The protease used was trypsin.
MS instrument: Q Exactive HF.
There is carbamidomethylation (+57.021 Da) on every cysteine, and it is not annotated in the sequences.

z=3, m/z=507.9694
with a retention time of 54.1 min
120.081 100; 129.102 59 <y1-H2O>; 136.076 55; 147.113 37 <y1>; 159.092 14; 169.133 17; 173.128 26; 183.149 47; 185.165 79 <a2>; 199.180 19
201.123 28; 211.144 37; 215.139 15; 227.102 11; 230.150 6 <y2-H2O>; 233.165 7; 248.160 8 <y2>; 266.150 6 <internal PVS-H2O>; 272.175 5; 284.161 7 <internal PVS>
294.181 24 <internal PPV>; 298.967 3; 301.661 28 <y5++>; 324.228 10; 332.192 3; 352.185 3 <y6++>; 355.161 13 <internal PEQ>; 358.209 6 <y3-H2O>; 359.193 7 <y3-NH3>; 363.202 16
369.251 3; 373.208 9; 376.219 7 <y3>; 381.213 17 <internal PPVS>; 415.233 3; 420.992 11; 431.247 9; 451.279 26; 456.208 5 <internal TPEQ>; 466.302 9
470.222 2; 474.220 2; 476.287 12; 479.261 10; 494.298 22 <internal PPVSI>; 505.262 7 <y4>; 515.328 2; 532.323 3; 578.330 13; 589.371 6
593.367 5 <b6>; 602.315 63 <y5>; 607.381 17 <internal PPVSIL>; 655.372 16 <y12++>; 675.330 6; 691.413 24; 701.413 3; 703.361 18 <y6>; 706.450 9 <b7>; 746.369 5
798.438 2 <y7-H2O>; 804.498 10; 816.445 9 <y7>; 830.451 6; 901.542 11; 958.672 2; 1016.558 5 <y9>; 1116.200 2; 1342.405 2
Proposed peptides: {"VLPPVSILTPEQTK": "99%"}
PTMs: none
Formula: C70H120N16O21
Calculated mass: 1520.8814 Da
Precursor mass error: +3.3 ppm
Bonds covered: 10 of 13
Observed mass: 1520.886 Da
Peptide ends: one end was not made by the enzyme